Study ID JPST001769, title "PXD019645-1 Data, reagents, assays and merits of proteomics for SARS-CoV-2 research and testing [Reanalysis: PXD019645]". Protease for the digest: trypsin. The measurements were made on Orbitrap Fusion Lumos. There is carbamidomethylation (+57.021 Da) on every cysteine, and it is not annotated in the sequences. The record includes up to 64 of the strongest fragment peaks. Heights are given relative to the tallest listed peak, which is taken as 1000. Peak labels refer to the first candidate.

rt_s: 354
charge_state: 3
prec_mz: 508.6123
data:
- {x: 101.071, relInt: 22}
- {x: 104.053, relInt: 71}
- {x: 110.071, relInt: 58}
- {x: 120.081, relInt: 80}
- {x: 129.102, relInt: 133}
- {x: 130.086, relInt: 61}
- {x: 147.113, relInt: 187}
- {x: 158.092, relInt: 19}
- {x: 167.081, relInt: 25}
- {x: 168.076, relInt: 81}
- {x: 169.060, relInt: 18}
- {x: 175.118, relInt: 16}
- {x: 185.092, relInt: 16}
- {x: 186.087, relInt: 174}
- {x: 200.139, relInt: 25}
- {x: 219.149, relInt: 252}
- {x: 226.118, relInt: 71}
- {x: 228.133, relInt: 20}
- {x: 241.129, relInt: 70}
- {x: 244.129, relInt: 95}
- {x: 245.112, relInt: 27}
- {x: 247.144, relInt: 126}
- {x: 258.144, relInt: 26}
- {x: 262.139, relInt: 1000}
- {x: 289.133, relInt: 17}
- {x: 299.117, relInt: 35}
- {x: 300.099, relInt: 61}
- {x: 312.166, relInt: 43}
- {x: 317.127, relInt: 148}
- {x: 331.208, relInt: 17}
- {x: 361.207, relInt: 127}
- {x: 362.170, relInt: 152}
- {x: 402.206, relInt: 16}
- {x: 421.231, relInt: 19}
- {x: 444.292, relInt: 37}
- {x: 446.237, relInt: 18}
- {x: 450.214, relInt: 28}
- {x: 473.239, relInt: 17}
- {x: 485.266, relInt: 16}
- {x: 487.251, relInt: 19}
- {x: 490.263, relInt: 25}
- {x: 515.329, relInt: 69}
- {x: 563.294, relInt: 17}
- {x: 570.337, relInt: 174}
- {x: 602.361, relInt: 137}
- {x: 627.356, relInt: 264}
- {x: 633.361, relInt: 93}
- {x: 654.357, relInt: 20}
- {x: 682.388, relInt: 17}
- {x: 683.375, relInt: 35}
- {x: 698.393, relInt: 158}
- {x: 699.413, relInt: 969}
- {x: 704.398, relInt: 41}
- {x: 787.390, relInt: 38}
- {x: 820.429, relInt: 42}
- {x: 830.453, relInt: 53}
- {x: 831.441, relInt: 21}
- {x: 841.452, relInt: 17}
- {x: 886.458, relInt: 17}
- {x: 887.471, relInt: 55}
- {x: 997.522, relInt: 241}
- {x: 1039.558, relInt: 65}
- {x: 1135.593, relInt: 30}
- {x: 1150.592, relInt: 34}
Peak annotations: immonium H (110.071), immonium F (120.081), y1-H2O (129.102), y1-NH3 (130.086), y1 (147.113), b2-NH3 (226.118), y2-H2O (258.144), b7-NH3^2+ (402.206), y7^2+ (421.231), b8^2+ (446.237), b4 (485.266), y5 (633.361), b6 (683.375), y6 (704.398), b7 (820.429), y7 (841.452), y9 (1039.558), b10 (1135.593), y10-H2O (1150.592)
Best candidate: KNIEPTHAPFIEK - 0.90
Modifications: none | Chemical formula: C70H110N18O20 | Calculated mass: 1522.8144 Da | Backbone bonds with an ion: 6 of 12 | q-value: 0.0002 | Order not shown by the fragments: K1-E4, P5-T6, P9-F10, I11-E12